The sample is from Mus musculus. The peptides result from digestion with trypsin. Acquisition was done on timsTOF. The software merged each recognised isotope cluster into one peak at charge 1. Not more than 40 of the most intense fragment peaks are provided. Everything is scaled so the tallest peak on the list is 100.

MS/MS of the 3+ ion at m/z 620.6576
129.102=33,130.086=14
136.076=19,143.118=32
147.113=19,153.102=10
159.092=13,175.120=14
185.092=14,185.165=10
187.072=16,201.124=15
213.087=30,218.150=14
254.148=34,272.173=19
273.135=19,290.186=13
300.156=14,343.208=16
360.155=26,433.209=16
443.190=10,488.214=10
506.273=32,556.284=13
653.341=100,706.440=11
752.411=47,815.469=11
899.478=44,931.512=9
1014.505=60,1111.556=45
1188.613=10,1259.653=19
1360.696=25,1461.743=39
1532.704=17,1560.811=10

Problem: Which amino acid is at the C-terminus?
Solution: Lysine [K].

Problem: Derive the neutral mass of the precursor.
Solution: A neutral mass of 1858.951 Da follows from (m/z − 1.00728) × 3.

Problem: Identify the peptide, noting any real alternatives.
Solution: EGIVTTAEQDIKEDIAK (firm, 99%)

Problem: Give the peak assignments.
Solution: y1-18 (129.10) | y1-17 (130.09) | y1 (147.11) | b2 (187.07) | y2-17 (201.12) | y2 (218.15) | b3 (300.16) | y8 (931.51) | y10 (1188.61) | y11 (1259.65) | y12 (1360.70) | y13 (1461.74) | y14 (1560.81)

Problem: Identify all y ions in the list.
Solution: y1, y2, y8, y10, y11, y12, y13 and y14.

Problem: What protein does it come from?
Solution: Heat shock protein 75 kDa, mitochondrial (Trap1, Q9CQN1), residues 452 to 468.

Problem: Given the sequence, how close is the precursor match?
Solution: m/z (calc) = 620.6581; error = -0.8 ppm.

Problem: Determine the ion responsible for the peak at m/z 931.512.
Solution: The ion y8 accounts for m/z 931.512: the last 8 residues (DIKEDIAK), charge 1+.